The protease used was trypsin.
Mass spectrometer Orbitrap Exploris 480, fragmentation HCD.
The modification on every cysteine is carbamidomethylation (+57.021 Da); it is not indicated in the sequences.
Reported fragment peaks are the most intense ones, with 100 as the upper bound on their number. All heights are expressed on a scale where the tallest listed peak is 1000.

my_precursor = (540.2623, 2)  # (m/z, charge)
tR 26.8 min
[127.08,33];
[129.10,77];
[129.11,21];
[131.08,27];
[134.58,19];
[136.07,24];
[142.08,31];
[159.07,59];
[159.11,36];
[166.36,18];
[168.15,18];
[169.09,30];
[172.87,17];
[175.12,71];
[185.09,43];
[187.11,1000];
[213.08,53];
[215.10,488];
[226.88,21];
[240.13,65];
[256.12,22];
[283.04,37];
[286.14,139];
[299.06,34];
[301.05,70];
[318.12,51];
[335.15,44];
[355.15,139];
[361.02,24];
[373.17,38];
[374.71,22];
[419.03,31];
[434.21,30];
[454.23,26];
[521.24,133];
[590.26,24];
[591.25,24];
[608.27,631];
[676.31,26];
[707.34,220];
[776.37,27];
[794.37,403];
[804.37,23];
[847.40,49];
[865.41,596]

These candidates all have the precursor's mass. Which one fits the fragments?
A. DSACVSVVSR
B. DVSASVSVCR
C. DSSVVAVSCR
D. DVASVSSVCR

D, sequence DVASVSSVCR.

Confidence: 99%
Fragment ions: {"R immonium": 129.11, "internal-AS-CO": 131.08, "internal-AS": 159.07, "y1": 175.12, "a2": 187.11, "b2": 215.10, "b3": 286.14, "y2-NH3": 318.12, "y2": 335.15, "b4-H2O": 355.15, "b4": 373.17, "y3": 434.21, "b5-H2O": 454.23, "y4": 521.24, "y5-H2O": 590.26, "y5-NH3": 591.25, "y5": 608.27, "y6": 707.34, "y7-H2O": 776.37, "y7": 794.37, "y8-H2O": 847.40, "y8": 865.41}